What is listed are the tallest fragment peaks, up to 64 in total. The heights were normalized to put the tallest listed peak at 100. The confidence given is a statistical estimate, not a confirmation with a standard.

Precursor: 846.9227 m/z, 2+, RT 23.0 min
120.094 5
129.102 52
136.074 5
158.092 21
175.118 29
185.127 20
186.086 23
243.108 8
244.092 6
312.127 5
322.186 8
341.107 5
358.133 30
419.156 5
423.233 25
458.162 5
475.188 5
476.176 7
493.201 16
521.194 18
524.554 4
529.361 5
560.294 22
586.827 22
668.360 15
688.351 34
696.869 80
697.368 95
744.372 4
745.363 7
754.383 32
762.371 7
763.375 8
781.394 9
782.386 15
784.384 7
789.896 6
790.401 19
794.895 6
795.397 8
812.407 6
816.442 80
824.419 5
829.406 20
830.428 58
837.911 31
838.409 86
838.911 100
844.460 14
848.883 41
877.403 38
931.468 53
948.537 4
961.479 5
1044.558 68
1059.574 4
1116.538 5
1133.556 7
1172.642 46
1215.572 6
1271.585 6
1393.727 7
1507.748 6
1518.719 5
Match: NADGYKLDKQHTFR (confident)
PTMs: none
Elemental formula: C74H113N23O23
Calculated mass: 1691.8380 Da
Precursor mass error: -4.2 ppm
Backbone bonds with an ion: 13 of 13
Protein: Eukaryotic translation initiation factor 3 subunit B (EIF3B, P55884)
Position in protein: 249-262
Neutral mass: 1691.831 Da
Residues the ladder does not order: none
Marked peaks: 175.118 y1 +R | 322.186 y2 +F | 423.233 y3 +T | 560.294 y4 +H | 688.351 y5 +Q | 816.442 y6 +K | 931.468 y7 +D | 1044.558 y8 +L | 1172.642 y9 +K | 586.827 y9²⁺ | 668.360 y10²⁺ +Y | 696.869 y11²⁺ +G | 1507.748 y12 +D | 754.383 y12²⁺ | 789.896 y13²⁺ +A | 186.086 b2 +NA | 358.133 b4 +DG | 521.194 b5 +Y | 762.371 b7 +KL | 877.403 b8 +D | 1133.556 b10 +KQ | 1518.719 b13 +HTF | 781.394 y13-NH3²⁺ | 341.107 b4-NH3 | 744.372 b7-H2O | 1116.538 b10-NH3 | 158.092 a2 | 493.201 a5 | 837.911 parent-H2O²⁺ | 838.409 parent-NH3²⁺ | 244.092 int ADG | 136.074 imm(Y) | 697.368 y11²⁺ iso1 | 838.911 parent-NH3²⁺ iso1

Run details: The sample analysed here came from Homo sapiens. Sample conditions: extract: whole proteome; method: triplex SILAC (light/medium/heavy), basic reversed-phase fractionation, Q Exactive; silac mix: light lenalidomide 1 uM, medium lenalidomide 10 uM, heavy DMSO; fraction: 20. Digested with trypsin. Fragmentation mode: HCD.